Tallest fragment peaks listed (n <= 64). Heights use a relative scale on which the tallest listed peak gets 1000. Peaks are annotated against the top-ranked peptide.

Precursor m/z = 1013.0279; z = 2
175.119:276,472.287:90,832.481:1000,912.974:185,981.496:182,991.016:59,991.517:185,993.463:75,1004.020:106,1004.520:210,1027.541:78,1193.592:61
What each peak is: 175.119 (y1 +R), 472.287 (y4 +PTV), 832.481 (y7 +GRF), 912.974 (y16²⁺), 981.496 (b9), 1193.592 (b11 +PD), 1027.541 (y9-NH3), 1004.020 (parent-H2O²⁺), 1004.520 (parent-NH3²⁺)
Candidate peptides: {"VTPVAEQQQPDGRFPTVR": "90%"}
Mods: none
Mass error: -1.3 ppm
Intensity explained: 87%
Source protein: Phosphoglucomutase/phosphomannomutase (MXAN_5717, Q1D0G8)

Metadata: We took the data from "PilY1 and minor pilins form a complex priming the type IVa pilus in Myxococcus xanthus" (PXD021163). The sample was obtained from Myxococcus xanthus DK 1622. The sample: strain: DK1622 derivative. Enzyme: trypsin. The mass spectrometer used for acquisition was Q Exactive.